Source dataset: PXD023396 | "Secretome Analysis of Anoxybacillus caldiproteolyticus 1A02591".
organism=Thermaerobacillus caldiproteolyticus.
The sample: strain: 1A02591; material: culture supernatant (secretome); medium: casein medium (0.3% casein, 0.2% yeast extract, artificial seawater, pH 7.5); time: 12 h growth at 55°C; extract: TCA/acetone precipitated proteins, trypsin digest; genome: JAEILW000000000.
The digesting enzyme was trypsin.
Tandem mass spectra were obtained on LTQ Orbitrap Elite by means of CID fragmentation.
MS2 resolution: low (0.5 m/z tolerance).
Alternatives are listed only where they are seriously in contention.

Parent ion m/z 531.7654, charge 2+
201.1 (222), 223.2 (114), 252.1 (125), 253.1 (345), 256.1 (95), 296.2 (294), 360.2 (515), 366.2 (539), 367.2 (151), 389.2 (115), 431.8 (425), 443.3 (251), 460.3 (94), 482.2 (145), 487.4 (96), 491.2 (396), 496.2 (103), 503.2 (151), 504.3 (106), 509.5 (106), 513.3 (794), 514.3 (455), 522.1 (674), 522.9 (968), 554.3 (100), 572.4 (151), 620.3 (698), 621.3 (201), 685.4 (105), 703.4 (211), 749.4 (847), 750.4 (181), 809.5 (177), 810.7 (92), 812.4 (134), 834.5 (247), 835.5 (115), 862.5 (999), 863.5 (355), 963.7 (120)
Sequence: VTLEEMGGAR
Estimated confidence: secure, 99%
Modifications: none; Calculated mass: 1061.5175 Da; Precursor error: -1.2 ppm; Source protein: Acetyl-CoA carboxylase carboxyltransferase component (HNR31_002150, A0A7V9Z786); Species: Thermaerobacillus caldiproteolyticus; Precursor neutral mass: 1061.516 Da; Order not fixed by the main ion series: G7-R10
What each peak is: 201.1 is b2, 296.2 is b3-H2O, 360.2 is y4, 431.8 is y8 2+, 443.3 is b4, 482.2 is y9 2+, 491.2 is y5, 522.9 is prec-H2O 2+, 554.3 is b5-H2O, 572.4 is b5, 620.3 is y6, 621.3 is y6 iso1, 685.4 is b6-H2O, 703.4 is b6, 749.4 is y7, 750.4 is y7 iso1, 862.5 is y8, 863.5 is y8 iso1